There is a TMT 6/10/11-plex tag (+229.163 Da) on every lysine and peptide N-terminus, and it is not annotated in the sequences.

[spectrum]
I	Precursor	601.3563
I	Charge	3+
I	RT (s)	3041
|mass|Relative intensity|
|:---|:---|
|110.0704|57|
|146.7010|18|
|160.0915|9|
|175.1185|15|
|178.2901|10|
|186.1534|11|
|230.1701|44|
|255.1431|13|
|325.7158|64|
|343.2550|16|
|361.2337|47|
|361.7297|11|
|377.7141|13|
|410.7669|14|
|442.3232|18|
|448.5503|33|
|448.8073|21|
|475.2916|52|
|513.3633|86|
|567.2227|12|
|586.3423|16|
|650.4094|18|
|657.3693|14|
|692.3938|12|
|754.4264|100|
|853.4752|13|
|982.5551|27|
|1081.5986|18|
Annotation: 175.1185 y1 +R | 586.3423 y5 | 657.3693 y6 +A | 754.4264 y7 +P | 377.7141 y7++ | 853.4752 y8 +V | 1081.5986 y10 +VE | 343.2550 b1 +I | 442.3232 b2 +V | 513.3633 b3 +A | 650.4094 b4 +H | 325.7158 b4++ | 361.2337 b5++ +A | 410.7669 b6++ +V | 475.2916 b7++ +E | 255.1431 y2-NH3 | 110.0704 imm(H) | 230.1701 whole tag
Leading candidate: IVAHAVEVPAVQSPR 0.99
Modifications: only the fixed ones
Calculated monoisotopic mass: 1801.0413 Da
Mass error: +3.2 ppm
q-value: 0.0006
Source protein: Sororin (CDCA5, Q96FF9)
Location: 63-77
Protein's organism: Homo sapiens
Neutral mass: 1801.047 Da
Order taken from the database: V11-P14

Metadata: Organisms in this study: Homo sapiens and Rattus norvegicus. The digesting enzyme was Arg-C. Acquisition details: instrument Orbitrap Fusion Lumos, fragmentation HCD.